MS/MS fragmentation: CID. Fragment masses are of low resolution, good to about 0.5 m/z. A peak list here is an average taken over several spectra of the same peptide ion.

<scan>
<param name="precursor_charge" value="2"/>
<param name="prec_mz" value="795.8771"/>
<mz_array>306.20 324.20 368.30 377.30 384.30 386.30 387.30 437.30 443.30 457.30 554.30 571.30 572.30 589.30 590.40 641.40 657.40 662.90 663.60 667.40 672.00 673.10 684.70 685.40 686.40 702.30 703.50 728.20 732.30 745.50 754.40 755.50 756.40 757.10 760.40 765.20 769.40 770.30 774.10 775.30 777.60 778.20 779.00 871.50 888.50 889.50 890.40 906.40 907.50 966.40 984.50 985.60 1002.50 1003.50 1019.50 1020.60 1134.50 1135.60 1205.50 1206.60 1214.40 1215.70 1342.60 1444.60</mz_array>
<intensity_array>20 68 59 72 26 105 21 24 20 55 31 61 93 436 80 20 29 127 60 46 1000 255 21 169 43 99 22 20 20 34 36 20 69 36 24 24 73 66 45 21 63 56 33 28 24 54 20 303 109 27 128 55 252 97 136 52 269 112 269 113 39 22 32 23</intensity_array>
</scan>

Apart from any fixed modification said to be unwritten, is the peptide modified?
No modifications to list.

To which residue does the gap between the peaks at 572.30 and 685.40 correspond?
The match is leucine or isoleucine (L/I): gap 113.10, residue mass 113.08.

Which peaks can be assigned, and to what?
- 368.30: b3-H2O
- 377.30: y3
- 386.30: b3
- 387.30: b3 M+1
- 457.30: b4
- 554.30: b5-H2O
- 571.30: y5-H2O
- 572.30: b5
- 589.30: y5
- 590.40: y5 M+1
- 657.40: a6
- 662.90: y12-H2O++
- 667.40: b6-H2O
- 672.00: y12++
- 685.40: b6
- 686.40: b6 M+1
- 702.30: y6
- 745.50: y13++
- 760.40: a7
- 871.50: b8-H2O
- 888.50: y8-H2O
- 906.40: y8
- 907.50: y8 M+1
- 984.50: b9-H2O
- 985.60: b9-H2O M+1
- 1002.50: b9
- 1003.50: b9 M+1
- 1019.50: y9
- 1020.60: y9 M+1
- 1134.50: y10
- 1135.60: y10 M+1
- 1205.50: y11
- 1206.60: y11 M+1
- 1214.40: b11
- 1342.60: y12
- 1444.60: b13

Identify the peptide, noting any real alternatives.
TFHADICTLPDTEK
Chance of being right: 0.99